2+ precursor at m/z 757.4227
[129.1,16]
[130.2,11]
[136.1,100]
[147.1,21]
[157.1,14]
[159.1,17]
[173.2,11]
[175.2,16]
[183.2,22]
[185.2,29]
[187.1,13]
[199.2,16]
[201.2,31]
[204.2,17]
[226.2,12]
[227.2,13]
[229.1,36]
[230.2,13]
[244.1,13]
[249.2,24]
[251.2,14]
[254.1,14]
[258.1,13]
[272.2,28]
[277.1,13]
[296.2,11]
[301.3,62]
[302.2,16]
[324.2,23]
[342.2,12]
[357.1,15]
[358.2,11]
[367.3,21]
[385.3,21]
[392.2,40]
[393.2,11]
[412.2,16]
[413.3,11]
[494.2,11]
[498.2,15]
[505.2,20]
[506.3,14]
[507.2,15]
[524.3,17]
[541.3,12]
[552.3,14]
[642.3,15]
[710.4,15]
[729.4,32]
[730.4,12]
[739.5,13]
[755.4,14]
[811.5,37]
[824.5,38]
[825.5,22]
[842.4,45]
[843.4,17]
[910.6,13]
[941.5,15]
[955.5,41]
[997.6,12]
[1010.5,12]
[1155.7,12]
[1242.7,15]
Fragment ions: 385.3 (y_3 +IPR); 642.3 (y_5 +WA); 729.4 (y_6 +S); 842.4 (y_7 +L); 955.5 (y_8 +I); 1155.7 (y_10 +SL); 367.3 (y_3-H2O); 541.3 (b_6-H2O); 147.1 (a_2); 244.1 (a_3); 157.1 (y_1-H2O or b_2-H2O); 175.2 (y_1 or b_2); 254.1 (b_3-H2O or y_2-H2O); 272.2 (y_2 or b_3); 1242.7 (y_11 or b_12); 159.1 (Imm-W); 730.4 (y_6 M+1); 843.4 (y_7 M+1)
Possible peptides:
  SSPSSLILSWAIPR (50%)
  SSPSSLILSWALPR (50%)
The sequence fits with Ile and with Leu.
Observed mass: 1512.831 Da

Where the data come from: Derived from Mus musculus. Enzymatic digestion was performed using trypsin. Mass spectrometer: Orbitrap Fusion Lumos. Fragmentation method: HCD. MS2 resolution: low (0.5 m/z tolerance).